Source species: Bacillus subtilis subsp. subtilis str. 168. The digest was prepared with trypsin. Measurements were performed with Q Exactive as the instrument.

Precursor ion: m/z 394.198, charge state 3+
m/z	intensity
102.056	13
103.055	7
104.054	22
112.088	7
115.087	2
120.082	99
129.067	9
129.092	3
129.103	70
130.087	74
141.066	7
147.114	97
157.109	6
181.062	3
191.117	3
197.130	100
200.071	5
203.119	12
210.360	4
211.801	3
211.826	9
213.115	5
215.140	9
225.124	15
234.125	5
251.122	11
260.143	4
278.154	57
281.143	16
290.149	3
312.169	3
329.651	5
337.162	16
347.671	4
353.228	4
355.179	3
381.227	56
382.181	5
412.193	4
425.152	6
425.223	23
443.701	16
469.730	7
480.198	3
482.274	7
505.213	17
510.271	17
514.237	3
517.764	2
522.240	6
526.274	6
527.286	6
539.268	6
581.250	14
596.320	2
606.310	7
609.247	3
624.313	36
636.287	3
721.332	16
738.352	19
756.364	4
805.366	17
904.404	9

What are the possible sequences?
ELRENNFMK
Posterior probability: 99%

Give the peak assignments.
102.056 [a(1)]; 104.054 [M immonium]; 112.088 [R-17 immonium]; 120.082 [F immonium]; 129.103 [y(1)-18]; 130.087 [y(1)-17]; 147.114 [y(1)]; 191.117 [b(3)-18^2+]; 213.115 [y(3)^2+]; 215.140 [a(2)]; 225.124 [b(2)-18]; 260.143 [y(2)-18]; 278.154 [y(2)]; 381.227 [b(3)-18]; 425.223 [y(3)]; 469.730 [y(7)^2+]; 510.271 [b(4)-18]; 514.237 [RENN internal]; 517.764 [y(8)-17^2+]; 522.240 [y(4)-17]; 526.274 [y(8)^2+]; 539.268 [y(4)]; 624.313 [b(5)-18]; 636.287 [y(5)-17]; 738.352 [b(6)-18]; 756.364 [b(6)]

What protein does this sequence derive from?
Large ribosomal subunit protein uL14 (rplN, P12875), residues 105 to 113.

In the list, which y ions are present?
y1, y2, y3, y4, y7 and y8.

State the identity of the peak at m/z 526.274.
The peak at m/z 526.274 comes from y(8)^2+, that is, the last 8 residues (LRENNFMK), charge 2+.

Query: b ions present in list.
b6.